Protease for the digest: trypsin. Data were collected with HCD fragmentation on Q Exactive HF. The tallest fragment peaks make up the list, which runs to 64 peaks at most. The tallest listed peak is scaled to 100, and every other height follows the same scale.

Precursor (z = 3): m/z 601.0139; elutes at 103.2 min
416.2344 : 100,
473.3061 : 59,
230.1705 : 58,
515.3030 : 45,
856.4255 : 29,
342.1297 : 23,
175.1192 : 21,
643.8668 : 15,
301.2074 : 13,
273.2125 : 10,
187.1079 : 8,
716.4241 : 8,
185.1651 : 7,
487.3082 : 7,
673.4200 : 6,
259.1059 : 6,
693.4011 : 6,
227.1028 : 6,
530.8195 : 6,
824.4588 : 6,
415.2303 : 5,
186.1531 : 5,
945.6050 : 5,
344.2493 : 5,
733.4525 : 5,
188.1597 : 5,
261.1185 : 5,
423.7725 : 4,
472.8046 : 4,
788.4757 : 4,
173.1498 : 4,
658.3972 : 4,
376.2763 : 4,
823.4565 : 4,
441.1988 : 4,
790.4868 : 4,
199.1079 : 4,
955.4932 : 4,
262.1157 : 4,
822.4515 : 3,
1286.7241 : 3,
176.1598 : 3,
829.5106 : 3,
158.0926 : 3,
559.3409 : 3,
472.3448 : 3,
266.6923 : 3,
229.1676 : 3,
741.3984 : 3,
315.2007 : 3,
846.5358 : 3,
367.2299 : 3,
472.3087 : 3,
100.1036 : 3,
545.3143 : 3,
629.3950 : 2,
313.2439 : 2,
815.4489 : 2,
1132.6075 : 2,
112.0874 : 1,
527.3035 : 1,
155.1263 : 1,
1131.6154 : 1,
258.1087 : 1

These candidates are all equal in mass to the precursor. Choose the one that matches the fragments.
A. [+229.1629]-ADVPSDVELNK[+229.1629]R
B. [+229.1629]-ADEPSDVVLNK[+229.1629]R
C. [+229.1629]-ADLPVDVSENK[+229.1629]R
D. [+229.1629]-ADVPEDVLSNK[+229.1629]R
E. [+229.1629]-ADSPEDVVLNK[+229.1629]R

(D)

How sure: 99%
Ions assigned: 112.0874 = Imm-R-NH3, 158.0926 = y1-NH3, 175.1192 = y1, 199.1079 = int PE-CO, 227.1028 = int PE, 230.1705 = whole tag, 266.6923 = y2²⁺, 273.2125 = a1, 301.2074 = b1, 315.2007 = y3-NH3²⁺, 342.1297 = int PED, 367.2299 = y4²⁺, 416.2344 = b2, 423.7725 = y5²⁺, 441.1988 = int DVPE, 472.3087 = int NK[+229.1629], 473.3061 = y6²⁺, 487.3082 = a3, 515.3030 = b3, 530.8195 = y7²⁺, 559.3409 = int SNK[+229.1629], 629.3950 = y3-NH3, 643.8668 = y9²⁺, 693.4011 = y10²⁺, 716.4241 = y4-NH3, 733.4525 = y4, 741.3984 = b5, 829.5106 = y5-NH3, 846.5358 = y5, 856.4255 = b6, 945.6050 = y6, 955.4932 = b7, 1286.7241 = y9